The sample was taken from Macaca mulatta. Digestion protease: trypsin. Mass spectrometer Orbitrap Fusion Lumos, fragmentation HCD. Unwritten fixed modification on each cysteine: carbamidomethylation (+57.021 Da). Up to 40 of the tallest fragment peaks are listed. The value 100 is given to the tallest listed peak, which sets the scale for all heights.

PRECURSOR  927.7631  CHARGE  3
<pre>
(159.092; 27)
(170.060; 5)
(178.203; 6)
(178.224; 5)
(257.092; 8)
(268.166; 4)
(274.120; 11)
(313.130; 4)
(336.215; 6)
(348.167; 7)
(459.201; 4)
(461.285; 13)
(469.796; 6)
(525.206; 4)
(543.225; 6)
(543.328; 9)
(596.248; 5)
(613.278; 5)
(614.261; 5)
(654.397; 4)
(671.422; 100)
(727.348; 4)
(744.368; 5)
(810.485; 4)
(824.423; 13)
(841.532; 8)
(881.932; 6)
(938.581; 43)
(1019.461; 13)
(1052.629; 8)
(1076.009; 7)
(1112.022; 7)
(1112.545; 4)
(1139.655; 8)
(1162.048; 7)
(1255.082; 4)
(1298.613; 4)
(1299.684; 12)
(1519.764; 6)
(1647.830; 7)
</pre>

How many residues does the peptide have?
The peptide has 26 residues.

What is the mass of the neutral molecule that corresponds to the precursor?
2780.267 Da. Working: subtract the proton mass 1.00728 from the m/z, then multiply by 3.

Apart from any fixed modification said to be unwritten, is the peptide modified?
Yes. Mods: deamidation on N10.

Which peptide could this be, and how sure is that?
{"WSGQTAICDN(deam)GAGYCSNPGIPIGTRK": 0.99}

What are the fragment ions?
y4 = 461.285, y6 +PI = 671.422, y6++ = 336.215, y8 +GI = 841.532, y9 +P = 938.581, y9++ = 469.796, y10 +N = 1052.629, y11 +S = 1139.655, y12 +C = 1299.684, y14 +GY = 1519.764, y16 +GA = 1647.830, y16++ = 824.423, y17++ +N(deam) = 881.932, y19++ +CD = 1019.461, y20++ +I = 1076.009, y22++ +TA = 1162.048, b2 +WS = 274.120, b4 +GQ = 459.201, b7 +TAI = 744.368, y6-NH3 = 654.397, b3-H2O = 313.130, b5-NH3 = 543.225, b6-H2O = 613.278, b6-NH3 = 614.261, b7-NH3 = 727.348, PGI internal = 268.166, Imm-W = 159.092

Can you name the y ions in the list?
y4, y6, y8, y9, y10, y11, y12, y14, y16, y17, y19, y20 and y22.

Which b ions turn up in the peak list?
b2, b4 and b7.